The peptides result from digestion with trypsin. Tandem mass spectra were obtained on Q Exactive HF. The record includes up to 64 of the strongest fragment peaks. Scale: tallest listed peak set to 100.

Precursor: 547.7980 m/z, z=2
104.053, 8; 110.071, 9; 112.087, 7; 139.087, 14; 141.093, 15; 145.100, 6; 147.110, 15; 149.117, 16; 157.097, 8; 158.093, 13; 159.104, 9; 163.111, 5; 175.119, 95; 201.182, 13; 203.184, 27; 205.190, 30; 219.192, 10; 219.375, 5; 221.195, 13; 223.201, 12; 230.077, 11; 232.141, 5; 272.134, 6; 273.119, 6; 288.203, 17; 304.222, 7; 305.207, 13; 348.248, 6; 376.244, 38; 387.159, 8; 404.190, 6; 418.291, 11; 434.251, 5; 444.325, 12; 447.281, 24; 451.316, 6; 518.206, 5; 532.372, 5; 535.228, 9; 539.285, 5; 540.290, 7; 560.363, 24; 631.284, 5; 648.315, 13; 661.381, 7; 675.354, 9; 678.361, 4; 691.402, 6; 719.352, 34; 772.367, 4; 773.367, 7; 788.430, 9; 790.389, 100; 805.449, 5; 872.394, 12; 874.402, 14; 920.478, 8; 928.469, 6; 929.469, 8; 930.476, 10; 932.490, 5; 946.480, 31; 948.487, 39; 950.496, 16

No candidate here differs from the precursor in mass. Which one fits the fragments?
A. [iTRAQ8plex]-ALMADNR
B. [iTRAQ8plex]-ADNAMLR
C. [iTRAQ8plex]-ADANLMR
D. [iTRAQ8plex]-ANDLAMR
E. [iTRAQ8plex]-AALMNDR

Best fit: E

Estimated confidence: 99%
Ion assignments: 104.05 -> imm M, 112.09 -> imm R-NH3, 158.09 -> y1-NH3, 175.12 -> y1, 272.13 -> y2-H2O, 273.12 -> y2-NH3, 376.24 -> b1, 387.16 -> y3-NH3, 404.19 -> y3, 447.28 -> b2, 518.21 -> y4-NH3, 532.37 -> a3, 535.23 -> y4, 539.29 -> precursor-NH3++, 560.36 -> b3, 631.28 -> y5-NH3, 648.32 -> y5, 691.40 -> b4, 719.35 -> y6, 788.43 -> b5-NH3, 805.45 -> b5, 920.48 -> b6